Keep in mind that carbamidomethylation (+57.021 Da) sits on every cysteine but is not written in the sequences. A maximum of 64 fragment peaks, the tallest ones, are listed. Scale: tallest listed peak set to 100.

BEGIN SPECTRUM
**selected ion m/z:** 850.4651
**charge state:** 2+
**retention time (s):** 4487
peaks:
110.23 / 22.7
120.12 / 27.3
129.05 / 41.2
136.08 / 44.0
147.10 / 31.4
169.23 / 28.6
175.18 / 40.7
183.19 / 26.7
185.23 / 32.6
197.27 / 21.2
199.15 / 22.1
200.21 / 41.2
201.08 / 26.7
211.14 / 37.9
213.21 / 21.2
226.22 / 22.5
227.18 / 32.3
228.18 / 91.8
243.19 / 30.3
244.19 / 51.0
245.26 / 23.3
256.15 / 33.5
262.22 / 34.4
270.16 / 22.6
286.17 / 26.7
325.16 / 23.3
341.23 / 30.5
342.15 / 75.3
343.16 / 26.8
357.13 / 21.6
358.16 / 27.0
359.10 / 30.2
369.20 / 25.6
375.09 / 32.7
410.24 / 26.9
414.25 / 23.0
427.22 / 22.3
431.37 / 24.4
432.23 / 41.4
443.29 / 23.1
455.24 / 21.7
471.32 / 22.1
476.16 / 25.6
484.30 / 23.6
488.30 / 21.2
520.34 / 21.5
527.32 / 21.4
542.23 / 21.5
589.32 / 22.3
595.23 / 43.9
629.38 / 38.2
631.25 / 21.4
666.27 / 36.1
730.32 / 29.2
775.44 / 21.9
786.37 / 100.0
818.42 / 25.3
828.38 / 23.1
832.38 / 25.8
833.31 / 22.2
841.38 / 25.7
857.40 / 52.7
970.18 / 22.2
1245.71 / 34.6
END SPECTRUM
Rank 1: VQNISSSELISAINPK (near certain)
Modifications: none | Calculated monoisotopic mass: 1698.9152 Da | Share of listed intensity explained: 34% | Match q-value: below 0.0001 | Observed mass: 1698.916 Da | Order not shown by the fragments: V1-Q2, S5-A12
Annotated peaks: 129.05 (y1-H2O+) | 147.10 (y1+) | 200.21 (a2+) | 211.14 (b2-NH3+) | 226.22 (y2-H2O+) | 228.18 (b2+) | 244.19 (y2+) | 325.16 (b3-NH3+) | 341.23 (y3-NH3+) | 342.15 (b3+) | 358.16 (y3+) | 427.22 (a4+) | 455.24 (b4+) | 471.32 (y4+) | 542.23 (b5+ or y5+) | 629.38 (y6+ or b6+) | 828.38 (b8-NH3+) | 841.38 (precursor-H2O++) | 1245.71 (y12+)

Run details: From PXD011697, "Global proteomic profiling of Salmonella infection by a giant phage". The material is from Salmonella phage SPN3US. Sample conditions: material: cells; medium: M9CA medium with glucose. Peptides were produced with trypsin as the protease. These spectra were measured on Orbitrap Fusion Lumos. MS2 resolution: low (0.5 m/z tolerance).